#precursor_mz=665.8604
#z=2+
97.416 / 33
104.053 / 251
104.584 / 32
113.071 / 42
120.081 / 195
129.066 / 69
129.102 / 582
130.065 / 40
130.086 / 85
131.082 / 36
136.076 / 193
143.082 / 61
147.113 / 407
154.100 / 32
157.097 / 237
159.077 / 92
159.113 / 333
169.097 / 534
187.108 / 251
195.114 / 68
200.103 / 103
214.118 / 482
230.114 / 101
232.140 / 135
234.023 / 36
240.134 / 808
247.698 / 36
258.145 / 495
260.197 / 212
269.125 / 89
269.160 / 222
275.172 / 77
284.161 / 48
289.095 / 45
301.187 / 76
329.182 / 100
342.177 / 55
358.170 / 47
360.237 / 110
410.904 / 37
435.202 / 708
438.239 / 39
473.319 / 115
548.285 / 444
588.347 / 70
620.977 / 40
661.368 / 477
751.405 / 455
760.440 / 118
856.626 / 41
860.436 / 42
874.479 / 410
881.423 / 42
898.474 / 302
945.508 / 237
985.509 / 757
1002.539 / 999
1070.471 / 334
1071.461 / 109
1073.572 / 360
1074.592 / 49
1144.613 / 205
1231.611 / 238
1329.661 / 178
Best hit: VSAAGANVLLC[Carbamidomethyl]QK
Estimated probability: 0.99
Modifications: carbamidomethylation on C11
Molecular formula: C56H99N17O18S
Monoisotopic mass: 1329.7075 Da
Intensity explained: 70%
Cleavages seen: 11 of 12
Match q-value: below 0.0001
Species: Nitrososphaera viennensis
Precursor neutral mass: 1329.706 Da
Stretches of unproven order: V1-S2
Fragment ions: 129.07 = int. AG; 129.10 = y1-18; 130.09 = y1-17; 131.08 = int. SA-28; 143.08 = int. AA; 147.11 = y1; 159.08 = int. SA; 159.11 = a2; 169.10 = b2-18; 187.11 = b2; 200.10 = int. AAG; 214.12 = int. NV; 230.11 = int. SAA; 240.13 = b3-18; 258.15 = b3; 275.17 = y2; 289.10 = int. C[Carbamidomethyl]Q; 301.19 = a4; 329.18 = b4; 342.18 = int. GANV; 435.20 = y3; 548.29 = y4; 661.37 = y5; 760.44 = y6; 874.48 = y7; 945.51 = y8; 985.51 = y9-17; 1002.54 = y9; 1073.57 = y10; 1144.61 = y11

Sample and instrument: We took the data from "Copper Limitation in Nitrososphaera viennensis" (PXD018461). The biological source of the sample is Nitrososphaera viennensis EN76. The study examines how the soil ammonia-oxidizing archaeon Nitrososphaera viennensis responds to copper limitation induced by the chelator TETA. Transcriptomics compared copper-limited and copper-replete cultures. Proteomics covered only two copper-limited cultures harvested on day 13, with no control proteomes. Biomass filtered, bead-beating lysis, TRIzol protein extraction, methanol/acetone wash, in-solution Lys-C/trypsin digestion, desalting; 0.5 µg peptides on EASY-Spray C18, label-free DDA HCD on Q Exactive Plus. Sample conditions: strain: EN76; material: cells; treatment: copper limitation (TETA chelator); time: 13 days; extract: TRIzol protein extract. The protease here was trypsin. Acquisition was done on Q Exactive Plus. The software merged each recognised isotope cluster into one peak at charge 1.